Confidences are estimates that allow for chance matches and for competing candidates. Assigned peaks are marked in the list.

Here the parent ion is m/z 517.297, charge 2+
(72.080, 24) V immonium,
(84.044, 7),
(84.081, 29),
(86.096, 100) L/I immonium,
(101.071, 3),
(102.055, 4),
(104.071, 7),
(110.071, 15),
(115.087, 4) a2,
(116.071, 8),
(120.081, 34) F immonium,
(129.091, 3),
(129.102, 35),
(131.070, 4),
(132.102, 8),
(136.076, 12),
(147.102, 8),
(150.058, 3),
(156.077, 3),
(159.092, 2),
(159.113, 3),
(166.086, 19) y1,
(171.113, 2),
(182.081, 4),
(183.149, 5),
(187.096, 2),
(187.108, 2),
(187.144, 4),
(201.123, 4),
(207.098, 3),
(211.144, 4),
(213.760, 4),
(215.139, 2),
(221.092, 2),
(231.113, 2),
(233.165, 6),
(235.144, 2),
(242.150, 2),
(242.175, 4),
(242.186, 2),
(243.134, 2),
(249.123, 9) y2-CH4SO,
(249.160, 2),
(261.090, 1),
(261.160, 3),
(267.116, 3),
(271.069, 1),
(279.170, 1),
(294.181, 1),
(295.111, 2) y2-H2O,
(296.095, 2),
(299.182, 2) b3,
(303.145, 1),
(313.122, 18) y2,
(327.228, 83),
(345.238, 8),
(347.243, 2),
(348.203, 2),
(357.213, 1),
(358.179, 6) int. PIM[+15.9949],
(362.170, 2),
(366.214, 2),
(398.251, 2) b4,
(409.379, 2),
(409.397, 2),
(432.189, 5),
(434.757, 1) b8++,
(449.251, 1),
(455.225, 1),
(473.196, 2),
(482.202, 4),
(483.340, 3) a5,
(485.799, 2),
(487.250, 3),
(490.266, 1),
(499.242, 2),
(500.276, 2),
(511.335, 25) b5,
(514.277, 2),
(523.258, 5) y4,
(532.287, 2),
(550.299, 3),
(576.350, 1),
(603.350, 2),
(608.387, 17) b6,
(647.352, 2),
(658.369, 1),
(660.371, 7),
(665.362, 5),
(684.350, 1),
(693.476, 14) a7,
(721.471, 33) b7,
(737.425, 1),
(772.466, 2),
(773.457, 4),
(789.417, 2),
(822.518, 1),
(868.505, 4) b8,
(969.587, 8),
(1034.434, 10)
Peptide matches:
- AARVLPIM[+15.9949]F: high
Mods: oxidation on M8
Molecular formula: C48H80N12O11S
Matched intensity: 44%
Bond coverage: 6 of 8
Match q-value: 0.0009
Order not fixed by the main ion series: A1-R3

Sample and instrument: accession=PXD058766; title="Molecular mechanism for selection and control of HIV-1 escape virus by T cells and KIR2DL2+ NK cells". Organisms in this study: Homo sapiens and Human immunodeficiency virus 1. Experimental condition: strain: CD4.221-C*12:02; material: B lymphoblastoid cells; treatment: HIV-1 NL4-3 PolV472A infection; genotype: virus Pol V472A mutant; time: 3 days post infection; extract: HLA class I peptides (W6/32 immunoprecipitation); fraction: even fraction pool. Peptides analyzed as is, no protease digest. Spectra were acquired on Q Exactive HF.